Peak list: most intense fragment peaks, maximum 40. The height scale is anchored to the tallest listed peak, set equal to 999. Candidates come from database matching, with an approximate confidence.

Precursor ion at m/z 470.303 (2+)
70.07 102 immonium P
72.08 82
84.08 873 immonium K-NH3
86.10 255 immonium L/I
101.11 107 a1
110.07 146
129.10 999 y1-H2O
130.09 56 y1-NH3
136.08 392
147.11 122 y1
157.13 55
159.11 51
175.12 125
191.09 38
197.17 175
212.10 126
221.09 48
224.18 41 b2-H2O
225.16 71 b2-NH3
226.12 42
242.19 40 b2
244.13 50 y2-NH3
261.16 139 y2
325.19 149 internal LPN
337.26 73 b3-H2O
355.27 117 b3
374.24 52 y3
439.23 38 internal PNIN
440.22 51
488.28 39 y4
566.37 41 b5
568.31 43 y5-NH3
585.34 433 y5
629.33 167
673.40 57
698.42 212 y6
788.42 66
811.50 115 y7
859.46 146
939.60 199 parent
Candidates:
1. KLLPNINK: 99%
Modifications: none
Molecular formula: C43H78N12O11
Calculated monoisotopic mass: 938.5913 Da
Matched intensity: 71%
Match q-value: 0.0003
Stretches of unproven order: none

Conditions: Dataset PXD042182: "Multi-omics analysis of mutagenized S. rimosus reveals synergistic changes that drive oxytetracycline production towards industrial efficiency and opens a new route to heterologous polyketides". organism=Streptomyces rimosus subsp. rimosus. The sample: material: cells. Protein digestion was performed with trypsin. The peptides were measured on Q Exactive HF. Peaks come from MaxQuant's processed lists, in which most multiply charged fragments are given as 1+.